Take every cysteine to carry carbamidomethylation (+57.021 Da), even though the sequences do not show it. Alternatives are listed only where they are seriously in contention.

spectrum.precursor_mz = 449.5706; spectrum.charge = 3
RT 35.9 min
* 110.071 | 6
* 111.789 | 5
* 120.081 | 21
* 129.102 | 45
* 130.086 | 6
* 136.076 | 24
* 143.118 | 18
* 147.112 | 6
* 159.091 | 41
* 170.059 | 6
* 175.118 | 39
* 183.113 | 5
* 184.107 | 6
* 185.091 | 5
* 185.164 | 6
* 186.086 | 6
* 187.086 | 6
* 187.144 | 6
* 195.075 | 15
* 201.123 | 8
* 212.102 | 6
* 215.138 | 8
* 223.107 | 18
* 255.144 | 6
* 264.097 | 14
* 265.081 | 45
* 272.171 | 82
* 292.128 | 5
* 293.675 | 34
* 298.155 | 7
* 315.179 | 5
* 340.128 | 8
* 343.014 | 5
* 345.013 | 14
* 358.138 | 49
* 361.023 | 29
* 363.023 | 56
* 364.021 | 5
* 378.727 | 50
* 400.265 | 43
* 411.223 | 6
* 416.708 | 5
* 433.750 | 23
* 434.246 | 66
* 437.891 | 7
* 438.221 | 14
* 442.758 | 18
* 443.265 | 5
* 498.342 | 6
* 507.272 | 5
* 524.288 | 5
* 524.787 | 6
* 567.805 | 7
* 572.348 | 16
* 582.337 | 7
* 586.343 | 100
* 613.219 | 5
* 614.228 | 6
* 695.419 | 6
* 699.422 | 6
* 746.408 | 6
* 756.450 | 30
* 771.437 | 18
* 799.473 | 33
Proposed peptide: NPSYQGIWKPR selected as M+1 (prob. 90%)
Elemental formula: C62H92N18O16
Share of listed intensity explained: 52%
Protein: Calnexin (CANX, P27824)
Protein positions: 390-400
Peak assignments:
* 110.071 | 6 unassigned
* 111.789 | 5 unassigned
* 120.081 | 21 unassigned
* 129.102 | 45 unassigned
* 130.086 | 6 unassigned
* 136.076 | 24 Y immonium
* 143.118 | 18 unassigned
* 147.112 | 6 unassigned
* 159.091 | 41 W immonium
* 170.059 | 6 unassigned
* 175.118 | 39 y1
* 183.113 | 5 unassigned
* 184.107 | 6 a2
* 185.091 | 5 int(PS)
* 185.164 | 6 unassigned
* 186.086 | 6 int(QG)
* 187.086 | 6 unassigned
* 187.144 | 6 unassigned
* 195.075 | 15 b2-NH3
* 201.123 | 8 unassigned
* 212.102 | 6 b2
* 215.138 | 8 unassigned
* 223.107 | 18 unassigned
* 255.144 | 6 y2-NH3
* 264.097 | 14 unassigned
* 265.081 | 45 unassigned
* 272.171 | 82 y2
* 292.128 | 5 int(YQ)
* 293.675 | 34 y4 2+
* 298.155 | 7 unassigned
* 315.179 | 5 int(WK)
* 340.128 | 8 unassigned
* 343.014 | 5 unassigned
* 345.013 | 14 unassigned
* 358.138 | 49 unassigned
* 361.023 | 29 unassigned
* 363.023 | 56 unassigned
* 364.021 | 5 unassigned
* 378.727 | 50 y6 2+
* 400.265 | 43 y3
* 411.223 | 6 y10 3+
* 416.708 | 5 unassigned
* 433.750 | 23 unassigned
* 434.246 | 66 y7-NH3 2+
* 437.891 | 7 unassigned
* 438.221 | 14 unassigned
* 442.758 | 18 y7 2+
* 443.265 | 5 unassigned
* 498.342 | 6 unassigned
* 507.272 | 5 unassigned
* 524.288 | 5 y8 2+
* 524.787 | 6 y8 2+ M+1
* 567.805 | 7 y9 2+
* 572.348 | 16 unassigned
* 582.337 | 7 unassigned
* 586.343 | 100 y4
* 613.219 | 5 unassigned
* 614.228 | 6 unassigned
* 695.419 | 6 unassigned
* 699.422 | 6 y5
* 746.408 | 6 unassigned
* 756.450 | 30 y6
* 771.437 | 18 unassigned
* 799.473 | 33 unassigned

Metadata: Sampled organism(s): Homo sapiens. Spectra were acquired by HCD fragmentation.